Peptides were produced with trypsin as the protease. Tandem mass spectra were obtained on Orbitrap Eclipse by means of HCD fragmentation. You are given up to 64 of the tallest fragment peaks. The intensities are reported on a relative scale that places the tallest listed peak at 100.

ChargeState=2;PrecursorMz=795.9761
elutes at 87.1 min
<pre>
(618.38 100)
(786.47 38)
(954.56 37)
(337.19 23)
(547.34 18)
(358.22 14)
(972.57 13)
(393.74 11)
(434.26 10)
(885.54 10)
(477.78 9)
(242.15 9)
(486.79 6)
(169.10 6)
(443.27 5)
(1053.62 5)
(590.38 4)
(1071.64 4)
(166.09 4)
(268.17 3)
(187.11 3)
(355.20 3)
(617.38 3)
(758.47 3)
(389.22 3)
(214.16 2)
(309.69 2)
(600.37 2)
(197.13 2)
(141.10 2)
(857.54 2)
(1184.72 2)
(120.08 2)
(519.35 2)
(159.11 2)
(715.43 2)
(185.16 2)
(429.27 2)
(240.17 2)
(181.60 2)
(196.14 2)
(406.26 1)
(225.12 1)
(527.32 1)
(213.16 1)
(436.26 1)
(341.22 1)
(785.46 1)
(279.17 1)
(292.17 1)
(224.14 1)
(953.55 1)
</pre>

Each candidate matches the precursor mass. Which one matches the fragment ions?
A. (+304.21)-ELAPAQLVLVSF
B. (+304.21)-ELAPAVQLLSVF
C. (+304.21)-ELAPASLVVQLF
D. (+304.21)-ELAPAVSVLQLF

Pick D, (+304.21)-ELAPAVSVLQLF. The matched b and y ions number 6 for A, 7 for B, 8 for C and 11 for D.

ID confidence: 0.99
Peak assignments: 618.38 b3+, 786.47 b5+, 954.56 b7-H2O+, 547.34 b2+, 972.57 b7+, 434.26 b1+, 885.54 b6+, 242.15 internal LQ, 169.10 internal AP, 1053.62 b8-H2O+, 590.38 a3+, 1071.64 b8+, 166.09 y1+, 268.17 internal PAV, 187.11 internal VS, 355.20 internal PAVS, 758.47 a5+, 389.22 y3-H2O+, 214.16 internal LQ-CO, 600.37 b3-H2O+, 141.10 internal AP-CO, 857.54 a6+, 1184.72 b9+, 120.08 imm(F), 519.35 a2+, 159.11 internal VS-CO, 715.43 b4+, 185.16 internal VL-CO, 406.26 a1+, 213.16 internal VL, 341.22 internal VLQ, 279.17 y2+